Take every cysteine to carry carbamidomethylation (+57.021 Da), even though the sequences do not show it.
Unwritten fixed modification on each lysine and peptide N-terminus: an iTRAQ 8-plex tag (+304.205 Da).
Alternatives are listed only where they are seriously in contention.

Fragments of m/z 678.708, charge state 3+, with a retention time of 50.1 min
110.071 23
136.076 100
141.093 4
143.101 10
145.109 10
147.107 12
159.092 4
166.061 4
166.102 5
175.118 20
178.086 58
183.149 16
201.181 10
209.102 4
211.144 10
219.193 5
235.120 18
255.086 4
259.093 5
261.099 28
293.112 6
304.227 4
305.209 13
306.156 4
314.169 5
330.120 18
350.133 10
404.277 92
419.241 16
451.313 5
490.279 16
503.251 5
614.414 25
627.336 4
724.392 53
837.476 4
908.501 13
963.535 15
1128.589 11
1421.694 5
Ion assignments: 175.118 (y1), 306.156 (y2), 419.241 (y3), 490.279 (y4), 627.336 (y5), 314.169 (y5^2), 724.392 (y6), 837.476 (y7), 908.501 (y8), 1128.589 (y10), 404.277 (b1), 614.414 (b3), 963.535 (b6), 183.149 (internal PI-CO), 209.102 (internal HA), 211.144 (internal PI), 235.120 (internal PH), 293.112 (internal YE), 350.133 (internal YEG), 110.071 (imm. H), 136.076 (imm. Y), 305.209 (whole tag)
Candidate: VPIYEGYALPHAIMR (prob. 99%)
Monoisotopic mass: 2033.1075 Da | Intensity explained: 71% | Cleavages seen: 12 of 14 | Observed mass: 2033.102 Da | Cleavage: one end was not made by the enzyme | Residues the ladder does not order: P2-I3, Y4-E5

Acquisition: Proteolysis was carried out with trypsin. Data were collected on Q Exactive.